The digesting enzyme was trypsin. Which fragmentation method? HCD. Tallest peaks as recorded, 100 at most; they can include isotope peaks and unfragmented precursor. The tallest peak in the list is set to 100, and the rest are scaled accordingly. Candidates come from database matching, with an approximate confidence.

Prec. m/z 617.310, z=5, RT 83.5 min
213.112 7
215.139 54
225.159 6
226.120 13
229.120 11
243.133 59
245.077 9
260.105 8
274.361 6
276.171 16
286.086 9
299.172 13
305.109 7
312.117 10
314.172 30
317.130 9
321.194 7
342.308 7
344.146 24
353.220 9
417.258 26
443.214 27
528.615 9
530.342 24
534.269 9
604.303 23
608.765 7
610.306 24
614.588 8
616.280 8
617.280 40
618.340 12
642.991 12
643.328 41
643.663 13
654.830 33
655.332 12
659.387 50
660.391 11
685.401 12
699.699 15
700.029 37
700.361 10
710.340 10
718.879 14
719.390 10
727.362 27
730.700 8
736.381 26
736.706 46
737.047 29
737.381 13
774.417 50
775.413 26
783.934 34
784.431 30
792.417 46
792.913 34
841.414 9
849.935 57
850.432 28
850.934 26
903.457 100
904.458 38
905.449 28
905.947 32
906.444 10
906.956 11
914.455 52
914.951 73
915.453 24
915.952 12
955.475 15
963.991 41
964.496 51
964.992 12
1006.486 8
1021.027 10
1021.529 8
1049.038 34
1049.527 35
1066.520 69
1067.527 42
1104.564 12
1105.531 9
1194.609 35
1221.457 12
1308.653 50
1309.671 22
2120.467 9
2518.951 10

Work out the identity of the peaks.
417.258 [y3 +NKR] | 530.342 [y4 +I] | 659.387 [y5 +E] | 774.417 [y6 +D] | 903.457 [y7 +E] | 1066.520 [y8 +Y] | 1194.609 [y9 +K] | 1308.653 [y10 +N] | 654.830 [y10²⁺] | 718.879 [y11²⁺ +K] | 792.417 [y12²⁺ +F] | 528.615 [y12³⁺] | 849.935 [y13²⁺ +D] | 914.455 [y14²⁺ +E] | 963.991 [y15²⁺ +V] | 642.991 [y15³⁺] | 1049.038 [y17²⁺ +GL] | 699.699 [y17³⁺] | 243.133 [b2 +LE] | 314.172 [b3 +A] | 443.214 [b4 +E] | 727.362 [b7 +LGN] | 321.194 [y5-H2O²⁺] | 841.414 [y13-NH3²⁺] | 905.449 [y14-H2O²⁺] | 955.475 [y15-NH3²⁺] | 1104.564 [y18-NH3²⁺] | 710.340 [b7-NH3] | 215.139 [a2] | 229.120 [VE internal] | 245.077 [ED internal] | 260.105 [MQ internal] | 276.171 [FK internal] | 299.172 [QGL internal] | 317.130 [MQG internal] | 344.146 [VED internal] | 655.332 [y10²⁺ 13C] | 660.391 [y5 13C] | 792.913 [y12²⁺ 13C] | 850.432 [y13²⁺ 13C] | 850.934 [y13²⁺ 13C2] | 904.458 [y7 13C] | 905.947 [y14-H2O²⁺ 13C] | 906.444 [y14-H2O²⁺ 13C2] | 914.951 [y14²⁺ 13C] | 915.453 [y14²⁺ 13C2] | 915.952 [y14²⁺ 13C3] | 964.496 [y15²⁺ 13C] | 964.992 [y15²⁺ 13C2] | 1067.527 [y8 13C]

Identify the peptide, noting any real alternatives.
LEAELGNMQGLVEDFKNKYEDEINKR
Probability: 0.99

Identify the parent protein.
Keratin, type II cytoskeletal 8 (KRT8, P05787), residues 161 to 186.

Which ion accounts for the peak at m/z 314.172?
It is b3 at m/z 314.172: the first 3 residues (LEA), charge 1+.

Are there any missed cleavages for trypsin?
The count is 3, after K16, K18 and K25.

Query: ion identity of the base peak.
You are looking at y7 at m/z 903.457, which corresponds to the last 7 residues (EDEINKR), charge 1+.